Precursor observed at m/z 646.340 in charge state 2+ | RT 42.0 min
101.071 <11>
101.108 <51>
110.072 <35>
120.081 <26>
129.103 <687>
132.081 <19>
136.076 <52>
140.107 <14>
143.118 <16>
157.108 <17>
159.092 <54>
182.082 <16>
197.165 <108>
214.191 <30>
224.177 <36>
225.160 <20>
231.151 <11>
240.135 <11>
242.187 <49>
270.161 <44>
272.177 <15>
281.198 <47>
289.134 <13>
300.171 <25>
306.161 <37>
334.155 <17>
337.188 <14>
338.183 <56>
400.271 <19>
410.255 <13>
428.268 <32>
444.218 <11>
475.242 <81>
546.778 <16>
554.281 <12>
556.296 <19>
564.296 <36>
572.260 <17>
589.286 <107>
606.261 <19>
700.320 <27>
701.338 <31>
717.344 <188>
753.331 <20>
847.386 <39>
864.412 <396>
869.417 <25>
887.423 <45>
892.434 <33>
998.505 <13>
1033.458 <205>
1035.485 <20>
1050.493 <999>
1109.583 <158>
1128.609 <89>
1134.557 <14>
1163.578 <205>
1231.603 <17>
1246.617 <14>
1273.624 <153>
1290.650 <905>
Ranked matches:
- KIWFQNHRY (0.99)
Monoisotopic mass: 1290.6622 Da; Bond coverage: 8 of 8; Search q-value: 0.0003; Neutral mass: 1290.665 Da
Peak identities: imm Q = 101.071 | a1 = 101.108 | imm H = 110.072 | imm F = 120.081 | imm Y = 136.076 | imm W = 159.092 | y1 = 182.082 | a2 = 214.191 | b2-H2O = 224.177 | b2-NH3 = 225.160 | b2 = 242.187 | internal IW-CO = 272.177 | internal IW = 300.171 | internal WF-CO = 306.161 | internal WF = 334.155 | y2 = 338.183 | a3 = 400.271 | b3-H2O = 410.255 | b3 = 428.268 | y3 = 475.242 | y4-NH3 = 572.260 | y4 = 589.286 | y5-NH3 = 700.320 | y5 = 717.344 | y6-NH3 = 847.386 | y6 = 864.412 | y7-NH3 = 1033.458 | y7 = 1050.493 | y8 = 1163.578

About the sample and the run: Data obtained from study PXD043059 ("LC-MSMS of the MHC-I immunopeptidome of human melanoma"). Taxonomy: Homo sapiens. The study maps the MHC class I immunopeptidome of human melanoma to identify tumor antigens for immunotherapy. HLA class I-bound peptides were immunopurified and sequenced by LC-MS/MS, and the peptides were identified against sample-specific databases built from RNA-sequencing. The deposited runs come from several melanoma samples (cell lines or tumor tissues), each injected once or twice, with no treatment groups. Recorded for this sample: extract: MHC class I immunoprecipitated peptides. The workflow contained no protease digestion step. The instrument used was orbitrap.